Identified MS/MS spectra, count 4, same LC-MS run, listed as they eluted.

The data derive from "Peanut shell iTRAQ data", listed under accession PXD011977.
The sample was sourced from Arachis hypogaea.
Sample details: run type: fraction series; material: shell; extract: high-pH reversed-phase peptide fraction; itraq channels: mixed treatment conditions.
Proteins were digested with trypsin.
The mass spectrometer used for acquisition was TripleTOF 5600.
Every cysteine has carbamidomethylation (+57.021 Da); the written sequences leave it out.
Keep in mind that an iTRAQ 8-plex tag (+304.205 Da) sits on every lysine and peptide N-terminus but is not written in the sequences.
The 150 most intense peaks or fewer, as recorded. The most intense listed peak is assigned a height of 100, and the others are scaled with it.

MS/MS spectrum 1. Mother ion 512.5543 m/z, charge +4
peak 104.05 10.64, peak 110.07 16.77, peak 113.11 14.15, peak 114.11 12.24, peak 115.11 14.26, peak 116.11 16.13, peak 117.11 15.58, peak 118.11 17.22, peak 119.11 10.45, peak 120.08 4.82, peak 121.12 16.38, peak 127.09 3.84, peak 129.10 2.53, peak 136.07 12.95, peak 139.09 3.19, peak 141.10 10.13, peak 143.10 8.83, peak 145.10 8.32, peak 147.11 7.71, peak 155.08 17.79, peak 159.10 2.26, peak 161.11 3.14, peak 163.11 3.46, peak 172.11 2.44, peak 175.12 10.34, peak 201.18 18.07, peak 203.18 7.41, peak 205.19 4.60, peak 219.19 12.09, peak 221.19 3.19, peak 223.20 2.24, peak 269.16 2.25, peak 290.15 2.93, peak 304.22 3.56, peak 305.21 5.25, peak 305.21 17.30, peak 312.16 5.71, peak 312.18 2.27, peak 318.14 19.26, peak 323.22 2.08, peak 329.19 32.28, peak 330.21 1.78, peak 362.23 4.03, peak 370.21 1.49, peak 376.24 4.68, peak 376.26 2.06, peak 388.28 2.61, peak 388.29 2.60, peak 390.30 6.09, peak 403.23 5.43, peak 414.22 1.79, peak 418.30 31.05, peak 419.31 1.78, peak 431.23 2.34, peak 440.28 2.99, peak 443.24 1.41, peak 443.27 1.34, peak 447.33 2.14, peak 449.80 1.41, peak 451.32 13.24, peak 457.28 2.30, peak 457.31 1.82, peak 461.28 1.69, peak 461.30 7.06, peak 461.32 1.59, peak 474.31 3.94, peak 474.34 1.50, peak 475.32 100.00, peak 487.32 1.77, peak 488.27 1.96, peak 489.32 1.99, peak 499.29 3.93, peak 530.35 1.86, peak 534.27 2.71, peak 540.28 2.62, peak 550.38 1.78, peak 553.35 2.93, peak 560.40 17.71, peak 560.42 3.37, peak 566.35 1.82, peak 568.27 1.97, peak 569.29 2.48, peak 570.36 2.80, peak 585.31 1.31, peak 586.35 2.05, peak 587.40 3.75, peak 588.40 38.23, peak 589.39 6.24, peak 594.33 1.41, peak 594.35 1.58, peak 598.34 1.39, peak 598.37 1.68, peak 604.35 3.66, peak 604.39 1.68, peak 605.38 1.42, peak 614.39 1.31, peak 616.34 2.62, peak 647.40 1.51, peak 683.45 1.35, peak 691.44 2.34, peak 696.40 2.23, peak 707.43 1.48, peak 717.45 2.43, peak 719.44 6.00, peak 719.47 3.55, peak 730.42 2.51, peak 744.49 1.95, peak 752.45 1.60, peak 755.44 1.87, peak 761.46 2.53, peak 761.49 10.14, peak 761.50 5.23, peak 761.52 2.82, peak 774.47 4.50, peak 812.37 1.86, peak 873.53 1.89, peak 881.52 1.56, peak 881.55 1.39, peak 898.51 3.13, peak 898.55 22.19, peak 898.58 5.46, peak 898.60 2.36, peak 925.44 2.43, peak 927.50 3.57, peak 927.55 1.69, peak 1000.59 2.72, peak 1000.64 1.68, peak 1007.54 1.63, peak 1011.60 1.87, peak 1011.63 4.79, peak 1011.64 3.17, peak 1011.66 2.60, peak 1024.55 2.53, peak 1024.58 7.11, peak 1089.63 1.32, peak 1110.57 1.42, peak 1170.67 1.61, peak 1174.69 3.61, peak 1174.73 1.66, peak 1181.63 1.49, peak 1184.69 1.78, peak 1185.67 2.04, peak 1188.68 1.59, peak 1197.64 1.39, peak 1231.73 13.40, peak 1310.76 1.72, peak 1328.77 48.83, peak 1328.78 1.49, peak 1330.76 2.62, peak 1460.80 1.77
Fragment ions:
175.12 → y(1)+ +R
329.19 → y(3)+ +PG
761.49 → y(4)+ +K
898.55 → y(5)+ +H
1011.64 → y(6)+ +I
1174.69 → y(7)+ +Y
1231.73 → y(8)+ +G
1328.77 → y(9)+ +P
730.42 → y(10)++ +M
418.30 → b(1)+ +I
475.32 → b(2)+ +G
588.40 → b(3)+ +I
719.44 → b(4)+ +M
873.53 → b(6)+ +PG
312.16 → y(3)-NH3+
881.52 → y(5)-NH3+
457.31 → b(2)-H2O+
390.30 → a(1)+
447.33 → a(2)+
560.40 → a(3)+
127.09 → int PG-CO
155.08 → int PG
318.14 → int PGY
431.23 → int PGYI
570.36 → int HK
683.45 → int IHK
1000.59 → int PGYIHK
104.05 → Imm-M
110.07 → Imm-H
136.07 → Imm-Y
305.21 → cleaved tag
113.11 → tag reporter
114.11 → tag reporter
115.11 → tag reporter
116.11 → tag reporter
117.11 → tag reporter
118.11 → tag reporter
119.11 → tag reporter
121.12 → tag reporter
Possible peptides:
* IGIMPGYIHKPGR (prob. 0.99)
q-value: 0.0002

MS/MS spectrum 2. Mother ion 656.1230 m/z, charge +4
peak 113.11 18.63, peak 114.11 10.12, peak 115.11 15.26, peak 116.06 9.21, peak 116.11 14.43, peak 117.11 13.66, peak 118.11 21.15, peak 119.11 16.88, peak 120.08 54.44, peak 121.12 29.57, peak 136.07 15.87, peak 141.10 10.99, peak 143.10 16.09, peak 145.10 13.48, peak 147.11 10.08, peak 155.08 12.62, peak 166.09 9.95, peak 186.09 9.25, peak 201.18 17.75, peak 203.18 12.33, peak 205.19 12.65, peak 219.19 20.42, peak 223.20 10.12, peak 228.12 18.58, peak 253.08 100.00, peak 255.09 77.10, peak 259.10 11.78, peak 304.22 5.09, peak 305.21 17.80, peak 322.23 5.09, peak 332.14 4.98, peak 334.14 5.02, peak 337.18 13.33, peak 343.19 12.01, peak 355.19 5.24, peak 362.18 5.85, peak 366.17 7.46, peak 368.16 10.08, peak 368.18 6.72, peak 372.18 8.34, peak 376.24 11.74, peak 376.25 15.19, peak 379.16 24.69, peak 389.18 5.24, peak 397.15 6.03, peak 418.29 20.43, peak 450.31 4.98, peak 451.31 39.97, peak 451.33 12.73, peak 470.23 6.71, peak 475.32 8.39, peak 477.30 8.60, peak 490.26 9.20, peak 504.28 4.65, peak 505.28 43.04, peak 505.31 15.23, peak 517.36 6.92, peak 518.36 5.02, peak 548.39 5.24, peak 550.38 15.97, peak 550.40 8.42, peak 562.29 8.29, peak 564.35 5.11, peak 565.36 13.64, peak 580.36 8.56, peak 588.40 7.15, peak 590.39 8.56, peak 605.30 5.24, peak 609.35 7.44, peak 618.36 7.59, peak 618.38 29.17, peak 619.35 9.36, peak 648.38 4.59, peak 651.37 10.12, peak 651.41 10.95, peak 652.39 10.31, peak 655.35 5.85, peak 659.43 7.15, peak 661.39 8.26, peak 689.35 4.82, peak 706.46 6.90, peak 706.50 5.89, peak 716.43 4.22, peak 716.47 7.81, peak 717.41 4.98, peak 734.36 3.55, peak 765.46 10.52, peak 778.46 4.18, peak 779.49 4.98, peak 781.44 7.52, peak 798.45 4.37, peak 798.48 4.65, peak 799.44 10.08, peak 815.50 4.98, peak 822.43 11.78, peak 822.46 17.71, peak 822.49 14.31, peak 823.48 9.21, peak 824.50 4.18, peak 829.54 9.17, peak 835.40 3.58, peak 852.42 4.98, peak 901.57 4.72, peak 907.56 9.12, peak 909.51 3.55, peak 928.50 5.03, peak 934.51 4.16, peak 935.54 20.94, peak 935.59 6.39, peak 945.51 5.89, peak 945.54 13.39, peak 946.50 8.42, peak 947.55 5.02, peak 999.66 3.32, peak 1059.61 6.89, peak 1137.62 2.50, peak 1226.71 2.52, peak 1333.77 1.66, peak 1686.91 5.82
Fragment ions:
550.38 → y(2)+ +VK
935.59 → y(6)+
717.41 → y(10)++
376.25 → b(1)+ +A
618.38 → b(3)+ +EL
822.46 → b(5)+ +FG
935.54 → b(6)+ +I
1686.91 → b(13)+
477.30 → a(2)+
590.39 → a(3)+
136.07 → Imm-Y
113.11 → tag reporter
114.11 → tag reporter
115.11 → tag reporter
116.11 → tag reporter
117.11 → tag reporter
118.11 → tag reporter
119.11 → tag reporter
121.12 → tag reporter
Possible peptides:
* AELFGIPGVTYSFTQGVVK (prob. 0.90)
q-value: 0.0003

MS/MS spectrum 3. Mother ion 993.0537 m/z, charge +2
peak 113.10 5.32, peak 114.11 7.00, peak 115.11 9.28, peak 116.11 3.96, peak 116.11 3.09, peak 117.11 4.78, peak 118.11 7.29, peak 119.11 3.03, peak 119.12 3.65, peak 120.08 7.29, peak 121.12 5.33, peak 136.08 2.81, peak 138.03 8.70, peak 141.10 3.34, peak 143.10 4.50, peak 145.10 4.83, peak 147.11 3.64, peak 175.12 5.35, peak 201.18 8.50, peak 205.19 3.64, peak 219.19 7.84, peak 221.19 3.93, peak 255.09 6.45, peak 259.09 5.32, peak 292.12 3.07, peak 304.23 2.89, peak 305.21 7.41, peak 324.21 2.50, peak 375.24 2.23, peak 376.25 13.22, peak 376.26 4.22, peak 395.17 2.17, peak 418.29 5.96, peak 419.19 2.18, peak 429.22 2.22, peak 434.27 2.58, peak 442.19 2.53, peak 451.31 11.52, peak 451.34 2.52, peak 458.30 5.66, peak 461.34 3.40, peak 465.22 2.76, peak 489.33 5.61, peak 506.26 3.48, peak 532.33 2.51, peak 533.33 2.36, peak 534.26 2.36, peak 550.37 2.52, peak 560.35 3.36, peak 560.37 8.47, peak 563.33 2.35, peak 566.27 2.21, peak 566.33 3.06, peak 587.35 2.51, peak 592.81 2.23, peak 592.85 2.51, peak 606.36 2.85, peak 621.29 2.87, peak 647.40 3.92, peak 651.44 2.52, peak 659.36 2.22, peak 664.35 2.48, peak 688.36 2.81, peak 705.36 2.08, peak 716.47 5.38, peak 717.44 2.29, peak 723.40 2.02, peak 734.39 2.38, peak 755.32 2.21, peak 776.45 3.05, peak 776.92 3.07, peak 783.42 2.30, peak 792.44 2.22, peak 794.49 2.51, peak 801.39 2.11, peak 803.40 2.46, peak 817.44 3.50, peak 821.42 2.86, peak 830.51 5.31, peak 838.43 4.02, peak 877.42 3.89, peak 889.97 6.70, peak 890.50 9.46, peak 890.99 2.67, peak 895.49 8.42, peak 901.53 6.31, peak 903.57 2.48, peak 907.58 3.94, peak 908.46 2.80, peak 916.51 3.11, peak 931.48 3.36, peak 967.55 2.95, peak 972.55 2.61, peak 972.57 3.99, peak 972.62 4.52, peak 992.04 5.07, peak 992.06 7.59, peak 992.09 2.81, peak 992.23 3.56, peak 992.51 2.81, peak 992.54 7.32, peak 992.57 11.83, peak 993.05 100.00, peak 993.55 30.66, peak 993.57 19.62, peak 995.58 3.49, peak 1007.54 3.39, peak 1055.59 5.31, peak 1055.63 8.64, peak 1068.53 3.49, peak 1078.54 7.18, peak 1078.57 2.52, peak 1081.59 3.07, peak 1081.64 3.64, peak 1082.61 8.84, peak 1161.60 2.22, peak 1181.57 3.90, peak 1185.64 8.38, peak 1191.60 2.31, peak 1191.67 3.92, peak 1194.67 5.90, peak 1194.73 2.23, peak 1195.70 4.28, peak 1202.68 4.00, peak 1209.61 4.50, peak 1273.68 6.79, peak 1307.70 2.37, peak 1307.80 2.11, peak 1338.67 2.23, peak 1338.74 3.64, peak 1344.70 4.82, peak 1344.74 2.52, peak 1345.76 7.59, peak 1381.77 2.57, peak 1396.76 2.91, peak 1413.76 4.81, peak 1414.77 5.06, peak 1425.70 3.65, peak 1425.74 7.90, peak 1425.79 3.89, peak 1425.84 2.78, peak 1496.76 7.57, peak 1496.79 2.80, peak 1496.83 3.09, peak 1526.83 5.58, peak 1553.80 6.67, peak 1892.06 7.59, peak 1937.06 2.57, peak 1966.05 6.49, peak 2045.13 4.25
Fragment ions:
175.12 → y(1)+ +R
458.30 → y(4)+ +ALV
587.35 → y(5)+ +E
817.44 → y(7)+ +TE
931.48 → y(8)+ +N
1078.54 → y(9)+ +F
1425.74 → y(12)+ +SFL
1496.76 → y(13)+ +A
376.25 → b(1)+ +A
489.33 → b(2)+ +L
560.37 → b(3)+ +A
647.40 → b(4)+ +S
776.45 → b(5)-H2O+
461.34 → a(2)+
993.05 → precursor++
113.10 → tag reporter
114.11 → tag reporter
115.11 → tag reporter
116.11 → tag reporter
116.11 → tag reporter
117.11 → tag reporter
118.11 → tag reporter
119.11 → tag reporter
119.12 → tag reporter
121.12 → tag reporter
993.55 → precursor++ M+1
Possible peptides:
* ALASFLFNTEEALVR (prob. 0.99)
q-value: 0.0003

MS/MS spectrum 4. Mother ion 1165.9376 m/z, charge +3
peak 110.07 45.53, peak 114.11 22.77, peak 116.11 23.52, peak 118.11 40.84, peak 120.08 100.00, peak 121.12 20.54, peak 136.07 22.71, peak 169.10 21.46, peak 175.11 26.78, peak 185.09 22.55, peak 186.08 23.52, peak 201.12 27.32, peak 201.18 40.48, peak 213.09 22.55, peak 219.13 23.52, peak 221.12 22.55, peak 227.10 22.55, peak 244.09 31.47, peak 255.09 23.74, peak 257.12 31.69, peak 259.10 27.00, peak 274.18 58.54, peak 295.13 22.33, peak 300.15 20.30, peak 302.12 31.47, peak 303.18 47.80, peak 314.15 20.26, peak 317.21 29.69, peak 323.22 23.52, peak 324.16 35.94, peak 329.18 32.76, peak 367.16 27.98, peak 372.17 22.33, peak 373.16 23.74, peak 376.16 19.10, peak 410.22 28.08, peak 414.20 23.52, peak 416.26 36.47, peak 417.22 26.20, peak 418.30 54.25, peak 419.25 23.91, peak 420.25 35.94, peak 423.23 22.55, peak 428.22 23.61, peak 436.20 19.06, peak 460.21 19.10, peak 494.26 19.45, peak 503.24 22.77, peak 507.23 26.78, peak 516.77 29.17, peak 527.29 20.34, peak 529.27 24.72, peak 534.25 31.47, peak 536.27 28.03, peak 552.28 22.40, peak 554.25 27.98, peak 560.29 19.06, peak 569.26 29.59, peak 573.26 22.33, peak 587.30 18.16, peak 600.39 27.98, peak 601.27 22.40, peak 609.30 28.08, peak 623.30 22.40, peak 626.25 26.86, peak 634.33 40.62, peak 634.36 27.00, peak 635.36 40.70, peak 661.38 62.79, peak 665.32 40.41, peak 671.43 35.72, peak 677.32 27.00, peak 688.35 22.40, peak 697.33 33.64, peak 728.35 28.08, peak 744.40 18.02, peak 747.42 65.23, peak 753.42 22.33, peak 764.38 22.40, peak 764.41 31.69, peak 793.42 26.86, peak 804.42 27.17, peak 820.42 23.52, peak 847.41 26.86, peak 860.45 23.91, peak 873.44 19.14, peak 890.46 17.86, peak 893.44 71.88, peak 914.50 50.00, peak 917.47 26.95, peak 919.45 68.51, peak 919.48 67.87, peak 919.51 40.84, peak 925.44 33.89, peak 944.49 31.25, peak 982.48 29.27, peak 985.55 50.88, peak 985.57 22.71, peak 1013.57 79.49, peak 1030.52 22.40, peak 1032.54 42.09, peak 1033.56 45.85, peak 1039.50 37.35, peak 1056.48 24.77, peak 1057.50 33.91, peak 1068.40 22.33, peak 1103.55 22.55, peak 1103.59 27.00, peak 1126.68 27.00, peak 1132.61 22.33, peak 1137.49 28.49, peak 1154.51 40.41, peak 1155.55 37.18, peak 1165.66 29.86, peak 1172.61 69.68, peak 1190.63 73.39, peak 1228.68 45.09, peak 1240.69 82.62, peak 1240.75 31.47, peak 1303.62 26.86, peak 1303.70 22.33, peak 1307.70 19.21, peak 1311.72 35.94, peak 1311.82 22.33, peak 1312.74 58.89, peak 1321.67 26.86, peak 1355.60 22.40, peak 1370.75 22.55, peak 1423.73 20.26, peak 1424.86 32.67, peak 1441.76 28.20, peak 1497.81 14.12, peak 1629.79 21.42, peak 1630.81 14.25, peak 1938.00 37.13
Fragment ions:
303.18 → y(3)+ +AGR
416.26 → y(4)+ +L
600.39 → y(6)+ +AL
671.43 → y(7)+ +A
914.50 → y(9)+ +NE
1013.57 → y(10)+ +V
1240.69 → y(12)+ +NL
1311.72 → y(13)+ +A
634.33 → b(3)+ +DVD
747.42 → b(4)+ +L
804.42 → b(5)+ +G
919.48 → b(6)+ +D
1032.54 → b(7)+ +I
1103.59 → b(8)+ +A
1190.63 → b(9)+ +S
1321.67 → b(10)+ +M
1172.61 → b(9)-H2O+
244.09 → int GAD
114.11 → tag reporter
116.11 → tag reporter
118.11 → tag reporter
Possible peptides:
* DVDLGDIASMTTGFTGADLANLVNEAALLAGR (prob. 0.99)
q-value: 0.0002